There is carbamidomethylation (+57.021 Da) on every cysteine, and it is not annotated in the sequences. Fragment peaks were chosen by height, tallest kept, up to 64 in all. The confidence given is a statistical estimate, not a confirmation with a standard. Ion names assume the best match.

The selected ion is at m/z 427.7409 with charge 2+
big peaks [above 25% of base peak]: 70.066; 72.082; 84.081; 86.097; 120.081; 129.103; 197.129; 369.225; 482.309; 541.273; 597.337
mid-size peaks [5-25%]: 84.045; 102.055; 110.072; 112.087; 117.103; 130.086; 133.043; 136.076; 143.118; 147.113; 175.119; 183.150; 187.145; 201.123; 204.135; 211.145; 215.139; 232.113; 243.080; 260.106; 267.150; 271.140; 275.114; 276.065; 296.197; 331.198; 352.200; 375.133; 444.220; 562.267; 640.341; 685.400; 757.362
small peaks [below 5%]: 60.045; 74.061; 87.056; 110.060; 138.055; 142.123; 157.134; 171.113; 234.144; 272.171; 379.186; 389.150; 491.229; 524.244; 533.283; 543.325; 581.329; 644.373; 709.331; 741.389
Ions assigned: y1+ +R (175.119); y4+ +GPD (444.220); y5+ +P (541.273); y5++ (271.140); y6+ +V (640.341); y7+ +T (741.389); b2+ +LT (215.139); y5-NH3+ (524.244); b2-H2O+ (197.129); b3-H2O+ (296.197); a2+ (187.145); immonium P (70.066); immonium V (72.082); immonium T (74.061); immonium L/I (86.097); immonium R-NH3 (112.087)
Ranked matches:
1. LTVPGPDR	secure
Modified residues: none
Monoisotopic mass: 853.4658 Da
Matched intensity: 39%
Organism: Mus musculus
Order not fixed by the main ion series: G5-D7

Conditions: Species of origin: Mus musculus. Sample details: material: whole brain lysate immunoprecipitate; treatment: anti-Gαo IP, GDP; dose: 100 µM nucleotide; extract: gel plug in-gel tryptic digest. Enzymatic digestion was performed using trypsin. The data come from Q Exactive Plus.